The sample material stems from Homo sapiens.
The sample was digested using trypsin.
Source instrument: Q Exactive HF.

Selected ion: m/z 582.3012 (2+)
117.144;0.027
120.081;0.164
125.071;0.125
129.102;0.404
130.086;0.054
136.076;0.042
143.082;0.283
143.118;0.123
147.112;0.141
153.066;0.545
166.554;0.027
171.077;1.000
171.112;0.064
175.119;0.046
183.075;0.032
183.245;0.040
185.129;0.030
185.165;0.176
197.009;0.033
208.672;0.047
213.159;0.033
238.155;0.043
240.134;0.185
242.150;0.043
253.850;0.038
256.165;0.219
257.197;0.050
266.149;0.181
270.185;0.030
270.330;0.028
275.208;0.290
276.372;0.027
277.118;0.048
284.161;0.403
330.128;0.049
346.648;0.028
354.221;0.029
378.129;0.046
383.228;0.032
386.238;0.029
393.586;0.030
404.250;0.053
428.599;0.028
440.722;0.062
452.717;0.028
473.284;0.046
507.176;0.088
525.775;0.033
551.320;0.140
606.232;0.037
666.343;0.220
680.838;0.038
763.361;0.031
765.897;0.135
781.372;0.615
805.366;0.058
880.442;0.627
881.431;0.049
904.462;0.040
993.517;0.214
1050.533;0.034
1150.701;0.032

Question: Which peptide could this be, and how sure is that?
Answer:
- [Acetyl]-AGLVDDFEKK (85%)
- other (15%)

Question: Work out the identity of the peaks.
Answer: 120.08 immonium F | 129.10 y1-H2O | 130.09 y1-NH3 | 143.08 a2 | 143.12 GL-CO internal | 147.11 y1 | 153.07 b2-H2O | 171.08 b2 | 171.11 GL internal | 185.17 LV-CO internal | 213.16 LV internal | 256.17 a3 | 257.20 y2-H2O | 266.15 b3-H2O | 275.21 y2 | 277.12 FE internal | 284.16 b3 | 330.13 VDD internal | 378.13 DDF internal | 383.23 b4 | 386.24 y3-H2O | 404.25 y3 | 440.72 y7²⁺ | 525.78 y9²⁺ | 551.32 y4 | 666.34 y5 | 763.36 y6-H2O | 781.37 y6 | 880.44 y7 | 993.52 y8 | 1050.53 y9